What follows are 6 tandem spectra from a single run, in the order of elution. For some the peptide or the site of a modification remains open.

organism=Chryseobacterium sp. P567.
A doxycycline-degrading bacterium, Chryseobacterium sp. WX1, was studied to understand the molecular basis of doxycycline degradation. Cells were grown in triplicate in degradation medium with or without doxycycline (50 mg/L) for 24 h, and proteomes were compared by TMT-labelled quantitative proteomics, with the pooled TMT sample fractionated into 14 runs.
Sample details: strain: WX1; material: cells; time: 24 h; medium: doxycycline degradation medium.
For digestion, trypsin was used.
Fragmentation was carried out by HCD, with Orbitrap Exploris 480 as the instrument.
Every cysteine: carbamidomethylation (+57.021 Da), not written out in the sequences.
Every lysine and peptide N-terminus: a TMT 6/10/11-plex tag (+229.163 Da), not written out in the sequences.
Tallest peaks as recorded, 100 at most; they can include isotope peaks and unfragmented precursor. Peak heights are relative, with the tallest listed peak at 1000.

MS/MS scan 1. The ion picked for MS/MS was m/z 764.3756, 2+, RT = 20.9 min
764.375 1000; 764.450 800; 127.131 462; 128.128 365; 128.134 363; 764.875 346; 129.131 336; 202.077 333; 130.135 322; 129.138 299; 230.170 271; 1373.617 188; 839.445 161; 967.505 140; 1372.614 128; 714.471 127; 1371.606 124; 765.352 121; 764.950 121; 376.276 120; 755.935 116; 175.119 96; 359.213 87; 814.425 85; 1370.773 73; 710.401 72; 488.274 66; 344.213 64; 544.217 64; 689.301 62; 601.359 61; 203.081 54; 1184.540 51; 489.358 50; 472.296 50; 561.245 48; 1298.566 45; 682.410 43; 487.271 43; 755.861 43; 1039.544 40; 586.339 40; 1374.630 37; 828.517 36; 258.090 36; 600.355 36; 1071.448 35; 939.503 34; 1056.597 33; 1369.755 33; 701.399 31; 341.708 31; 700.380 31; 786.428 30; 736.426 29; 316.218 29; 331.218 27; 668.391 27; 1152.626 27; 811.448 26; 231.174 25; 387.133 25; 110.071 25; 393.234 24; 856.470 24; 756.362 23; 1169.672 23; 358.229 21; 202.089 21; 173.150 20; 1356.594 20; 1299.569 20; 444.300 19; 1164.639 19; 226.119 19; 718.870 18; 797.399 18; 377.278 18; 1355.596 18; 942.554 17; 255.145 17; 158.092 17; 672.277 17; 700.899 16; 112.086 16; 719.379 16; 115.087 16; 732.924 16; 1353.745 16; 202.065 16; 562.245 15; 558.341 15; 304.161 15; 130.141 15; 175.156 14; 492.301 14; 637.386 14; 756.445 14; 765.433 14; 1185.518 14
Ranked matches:
- NID(-h2o)GVEQPCER	fairly high
Elemental formula: C60[13C]4H103N18[15N]O22S
Backbone bonds with an ion: 7 of 10
Protein: Taurine catabolism dioxygenase TauD (EU348_10555, A0A411DMK7)
Identified fragments: immonium R-NH3 112.086 | reporter ion 127.131 | reporter ion 128.128 | reporter ion 128.134 | reporter ion 129.131 | reporter ion 129.138 | reporter ion 130.135 | reporter ion 130.141 | y1-NH3 158.092 | y1 175.119 | cleaved tag 230.170 | cleaved tag 13C 231.174 | y2 304.161 | a1 316.218 | b1 344.213 | int(PCE) 387.133 | y4-NH3 544.217 | y4 561.245 | y4 13C 562.245 | y5-NH3 672.277 | a5 682.410 | y5 689.301 | b5 710.401 | prec-NH3 2+ 755.861 | prec-NH3 2+ 13C 756.362 | prec 2+ 764.375 | prec 2+ 13C 764.875 | a6 811.448 | b6 839.445 | a7 939.503 | b7 967.505 | y9 1071.448 | y10 1184.540

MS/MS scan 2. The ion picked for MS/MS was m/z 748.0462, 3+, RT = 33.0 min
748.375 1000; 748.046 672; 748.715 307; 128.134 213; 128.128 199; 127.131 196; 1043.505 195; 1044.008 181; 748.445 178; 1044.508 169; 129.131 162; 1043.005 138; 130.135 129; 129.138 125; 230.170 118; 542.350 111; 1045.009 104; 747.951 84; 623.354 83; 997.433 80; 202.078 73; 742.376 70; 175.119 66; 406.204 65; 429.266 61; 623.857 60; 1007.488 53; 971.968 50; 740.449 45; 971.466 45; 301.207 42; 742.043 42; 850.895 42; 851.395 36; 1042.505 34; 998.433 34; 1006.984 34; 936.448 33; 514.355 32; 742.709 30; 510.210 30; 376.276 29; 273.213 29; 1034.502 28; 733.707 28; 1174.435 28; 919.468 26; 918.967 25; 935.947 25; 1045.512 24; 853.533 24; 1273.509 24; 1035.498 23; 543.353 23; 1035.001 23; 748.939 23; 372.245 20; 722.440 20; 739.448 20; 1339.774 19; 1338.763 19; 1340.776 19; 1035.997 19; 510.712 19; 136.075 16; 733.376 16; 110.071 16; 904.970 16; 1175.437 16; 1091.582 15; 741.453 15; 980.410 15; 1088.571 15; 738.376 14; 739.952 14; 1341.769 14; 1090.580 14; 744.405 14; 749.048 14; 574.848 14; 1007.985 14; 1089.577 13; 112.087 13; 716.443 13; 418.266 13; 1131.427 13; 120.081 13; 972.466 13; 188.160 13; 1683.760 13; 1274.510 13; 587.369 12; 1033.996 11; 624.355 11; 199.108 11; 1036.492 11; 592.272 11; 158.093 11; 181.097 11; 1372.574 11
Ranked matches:
- AAGIPTIVVGDQNYGEGSSR + a sodium ion in place of a proton (+21.982 Da) (site open)	fairly high
Identified fragments: immonium R-NH3 112.087 | reporter ion 127.131 | reporter ion 128.128 | reporter ion 128.134 | reporter ion 129.131 | reporter ion 129.138 | reporter ion 130.135 | immonium Y 136.075 | y1-NH3 158.093 | y1 175.119 | cleaved tag 230.170 | a1 273.213 | b1 301.207 | b2 372.245 | y4 406.204 | b3 429.266 | a4 514.355 | b4 542.350 | b4 13C 543.353 | y6 592.272 | b6-H2O 722.440 | b6 740.449 | b6 13C 741.453 | prec-H2O 3+ 742.043 | prec-NH3 3+ 742.376 | prec-NH3 3+ 13C 742.709 | prec 3+ 748.046 | prec 3+ 13C 748.375 | prec 3+ 13C2 748.715 | prec 3+ 13C3 749.048 | y16 2+ 850.895 | y16 2+ 13C 851.395 | b7 853.533 | y18 2+ 935.947 | y18 2+ 13C 936.448 | y19 2+ 971.466 | y19 2+ 13C 971.968 | y19 2+ 13C2 972.466 | y9-NH3 980.410 | y9 997.433 | y9 13C 998.433 | y11-NH3 1174.435 | y11-NH3 13C 1175.437 | y12-NH3 1273.509 | y12-NH3 13C 1274.510 | y13-NH3 1372.574 | y16-NH3 1683.760

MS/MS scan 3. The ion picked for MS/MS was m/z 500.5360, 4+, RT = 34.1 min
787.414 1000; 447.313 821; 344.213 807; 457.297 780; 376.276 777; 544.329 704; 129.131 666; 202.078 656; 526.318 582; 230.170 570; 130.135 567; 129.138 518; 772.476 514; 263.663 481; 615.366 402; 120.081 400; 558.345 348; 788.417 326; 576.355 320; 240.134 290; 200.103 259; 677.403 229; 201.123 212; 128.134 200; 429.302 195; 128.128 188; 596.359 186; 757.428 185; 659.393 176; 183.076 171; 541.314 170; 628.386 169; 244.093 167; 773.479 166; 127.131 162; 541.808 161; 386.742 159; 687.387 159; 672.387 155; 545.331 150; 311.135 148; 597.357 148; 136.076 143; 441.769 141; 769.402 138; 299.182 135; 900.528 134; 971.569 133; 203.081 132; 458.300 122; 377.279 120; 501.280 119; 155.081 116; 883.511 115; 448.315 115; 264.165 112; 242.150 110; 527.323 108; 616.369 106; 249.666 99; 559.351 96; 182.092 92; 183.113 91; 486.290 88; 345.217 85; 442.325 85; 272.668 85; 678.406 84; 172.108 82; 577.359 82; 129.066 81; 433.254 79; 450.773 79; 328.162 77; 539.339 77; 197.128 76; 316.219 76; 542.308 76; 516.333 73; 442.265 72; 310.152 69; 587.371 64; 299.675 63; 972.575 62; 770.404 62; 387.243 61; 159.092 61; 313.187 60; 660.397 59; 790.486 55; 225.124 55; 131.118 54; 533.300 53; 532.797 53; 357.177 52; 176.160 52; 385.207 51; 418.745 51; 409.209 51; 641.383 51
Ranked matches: unassigned

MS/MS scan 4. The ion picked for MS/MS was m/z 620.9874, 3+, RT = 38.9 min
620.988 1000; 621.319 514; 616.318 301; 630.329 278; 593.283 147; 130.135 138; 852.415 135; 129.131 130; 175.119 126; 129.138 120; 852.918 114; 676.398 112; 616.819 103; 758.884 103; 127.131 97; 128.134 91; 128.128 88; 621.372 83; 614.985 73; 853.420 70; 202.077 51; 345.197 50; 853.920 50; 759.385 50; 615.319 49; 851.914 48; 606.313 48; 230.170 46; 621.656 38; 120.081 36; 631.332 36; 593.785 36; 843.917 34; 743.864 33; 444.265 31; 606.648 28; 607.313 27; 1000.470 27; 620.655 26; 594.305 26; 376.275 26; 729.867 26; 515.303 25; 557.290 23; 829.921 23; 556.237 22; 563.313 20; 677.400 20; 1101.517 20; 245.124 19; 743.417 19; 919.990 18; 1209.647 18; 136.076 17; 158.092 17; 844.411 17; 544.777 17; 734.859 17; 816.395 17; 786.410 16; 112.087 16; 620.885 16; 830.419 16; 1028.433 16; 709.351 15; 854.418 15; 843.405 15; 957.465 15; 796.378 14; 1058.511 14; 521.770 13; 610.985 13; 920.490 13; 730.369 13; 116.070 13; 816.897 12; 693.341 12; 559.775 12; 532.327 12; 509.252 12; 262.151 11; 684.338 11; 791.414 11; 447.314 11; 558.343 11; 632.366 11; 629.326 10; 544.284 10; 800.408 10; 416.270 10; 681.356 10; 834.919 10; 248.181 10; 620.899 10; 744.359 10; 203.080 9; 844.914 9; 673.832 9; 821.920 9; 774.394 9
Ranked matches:
- DVADITGFDISTISR plus a sodium ion in place of a proton (+21.982 Da), site not determined	fairly high
Identified fragments: immonium R-NH3 112.087 | immonium F 120.081 | reporter ion 127.131 | reporter ion 128.128 | reporter ion 128.134 | reporter ion 129.131 | reporter ion 129.138 | reporter ion 130.135 | y1-NH3 158.092 | y1 175.119 | cleaved tag 230.170 | y2-NH3 245.124 | y2 262.151 | b1 345.197 | a2 416.270 | b2 444.265 | y9 2+ 509.252 | b3 515.303 | y10 2+ 559.775 | y5 563.313 | prec-H2O 3+ 614.985 | prec-H2O 3+ 13C 615.319 | y11 2+ 616.318 | y11 2+ 13C 616.819 | prec 3+ 620.988 | prec 3+ 13C 621.319 | prec 3+ 13C2 621.656 | b4 630.329 | b4 13C 631.332 | y12 2+ 673.832 | y6 676.398 | y6 13C 677.400 | y13 2+ 709.351 | b5 743.417 | y14 2+ 758.884 | y14 2+ 13C 759.385 | y7-NH3 796.378 | y9-NH3 1000.470 | y10-NH3 1101.517

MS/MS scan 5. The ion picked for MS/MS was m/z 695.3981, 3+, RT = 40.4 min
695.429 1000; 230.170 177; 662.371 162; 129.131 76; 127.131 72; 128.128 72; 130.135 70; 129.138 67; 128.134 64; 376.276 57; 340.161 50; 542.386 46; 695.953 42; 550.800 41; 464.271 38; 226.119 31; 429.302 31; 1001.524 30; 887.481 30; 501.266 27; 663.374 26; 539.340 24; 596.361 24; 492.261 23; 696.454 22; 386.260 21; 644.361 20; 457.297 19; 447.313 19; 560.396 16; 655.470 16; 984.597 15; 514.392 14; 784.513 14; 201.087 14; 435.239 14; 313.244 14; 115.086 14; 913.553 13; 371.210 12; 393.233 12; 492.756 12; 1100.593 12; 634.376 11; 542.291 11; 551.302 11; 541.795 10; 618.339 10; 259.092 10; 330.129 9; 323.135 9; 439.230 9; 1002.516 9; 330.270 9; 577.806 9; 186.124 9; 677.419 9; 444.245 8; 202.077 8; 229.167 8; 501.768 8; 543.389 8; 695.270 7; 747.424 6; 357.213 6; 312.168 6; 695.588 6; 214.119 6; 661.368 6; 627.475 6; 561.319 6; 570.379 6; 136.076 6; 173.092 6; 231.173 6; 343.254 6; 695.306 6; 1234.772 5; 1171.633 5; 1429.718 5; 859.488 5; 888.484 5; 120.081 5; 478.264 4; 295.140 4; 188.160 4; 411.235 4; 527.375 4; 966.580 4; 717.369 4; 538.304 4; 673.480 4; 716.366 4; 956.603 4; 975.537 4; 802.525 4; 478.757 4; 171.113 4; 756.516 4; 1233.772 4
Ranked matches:
- YAPTPQNVAE(-h2o)EIIAK	low
- YAPTPQNVAEE(-h2o)IIAK	very low
Same sequence; the site is what is uncertain.
Identified fragments, taking the likeliest candidate: reporter ion 127.131 | reporter ion 128.128 | reporter ion 128.134 | reporter ion 129.131 | reporter ion 129.138 | reporter ion 130.135 | immonium Y 136.076 | cleaved tag 230.170 | cleaved tag 13C 231.173 | int(PQN) 340.161 | y1 376.276 | b1 393.233 | y2-H2O 429.302 | int(PQNV) 439.230 | y2 447.313 | b2 464.271 | y3-H2O 542.386 | y3-H2O 13C 543.389 | y3 560.396 | b3 561.319 | a4 634.376 | b4-H2O 644.361 | y4-H2O 655.470 | b4 662.371 | b4 13C 663.374 | y4 673.480 | y5-H2O 784.513 | y5 802.525 | a6 859.488 | b6 887.481 | b6 13C 888.484 | y6 913.553 | y7-H2O 966.580 | y7 984.597 | b7 1001.524 | b8 1100.593 | b9 1171.633

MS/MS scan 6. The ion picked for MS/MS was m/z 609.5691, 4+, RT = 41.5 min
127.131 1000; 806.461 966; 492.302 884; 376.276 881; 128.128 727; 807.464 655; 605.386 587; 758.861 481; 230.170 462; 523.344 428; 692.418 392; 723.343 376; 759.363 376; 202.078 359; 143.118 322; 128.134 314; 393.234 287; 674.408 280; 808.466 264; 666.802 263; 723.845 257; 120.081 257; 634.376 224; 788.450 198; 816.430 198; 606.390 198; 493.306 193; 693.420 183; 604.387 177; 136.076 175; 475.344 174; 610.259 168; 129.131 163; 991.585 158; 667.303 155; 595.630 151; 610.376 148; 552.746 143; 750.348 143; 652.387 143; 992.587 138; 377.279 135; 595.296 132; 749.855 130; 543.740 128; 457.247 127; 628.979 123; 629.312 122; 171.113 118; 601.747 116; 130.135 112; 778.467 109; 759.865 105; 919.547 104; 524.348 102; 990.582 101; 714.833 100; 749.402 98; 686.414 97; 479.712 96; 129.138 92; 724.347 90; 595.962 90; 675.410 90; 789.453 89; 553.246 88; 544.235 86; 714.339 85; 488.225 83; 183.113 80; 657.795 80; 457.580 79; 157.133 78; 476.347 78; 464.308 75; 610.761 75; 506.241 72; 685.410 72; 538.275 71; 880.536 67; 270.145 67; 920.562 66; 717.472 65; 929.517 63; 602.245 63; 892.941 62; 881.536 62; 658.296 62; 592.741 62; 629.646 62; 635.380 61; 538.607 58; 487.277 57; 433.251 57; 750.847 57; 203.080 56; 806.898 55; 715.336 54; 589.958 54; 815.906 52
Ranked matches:
- YVISNIALIDENGNEFK and a calcium ion in place of two protons (+37.947 Da), position not fixed by the fragments	fairly high
Protein: Copper-binding protein MbnP-like domain-containing protein (EU348_12590, A0A411DNM6)
Identified fragments: immonium F 120.081 | reporter ion 127.131 | reporter ion 128.128 | reporter ion 128.134 | reporter ion 129.131 | reporter ion 129.138 | reporter ion 130.135 | immonium Y 136.076 | cleaved tag 230.170 | y1 376.276 | y1 13C 377.279 | b1 393.234 | a2 464.308 | b2 492.302 | b2 13C 493.306 | y2 523.344 | y2 13C 524.348 | y7-H2O 2+ 543.740 | y7-NH3 2+ 544.235 | y7 2+ 552.746 | y7 2+ 13C 553.246 | y8-NH3 2+ 601.747 | y8-NH3 2+ 13C 602.245 | b3 605.386 | b3 13C 606.390 | y3-H2O 634.376 | y3-H2O 13C 635.380 | y3 652.387 | y9-H2O 2+ 657.795 | y9-H2O 2+ 13C 658.296 | y9 2+ 666.802 | y9 2+ 13C 667.303 | b4-H2O 674.408 | b4-H2O 13C 675.410 | b4 692.418 | b4 13C 693.420 | y10-H2O 2+ 714.339 | y10-NH3 2+ 714.833 | y10-NH3 2+ 13C 715.336 | y10 2+ 723.343 | y10 2+ 13C 723.845 | y10 2+ 13C2 724.347 | y4-NH3 749.402 | y11-H2O 2+ 749.855 | y11-NH3 2+ 750.348 | y11-NH3 2+ 13C 750.847 | y11 2+ 758.861 | y11 2+ 13C 759.363 | y11 2+ 13C2 759.865 | a5 778.467 | b5-H2O 788.450 | b5-H2O 13C 789.453 | b5 806.461 | y12-NH3 2+ 806.898 | b5 13C 807.464 | b5 13C2 808.466 | b6 919.547 | b7 990.582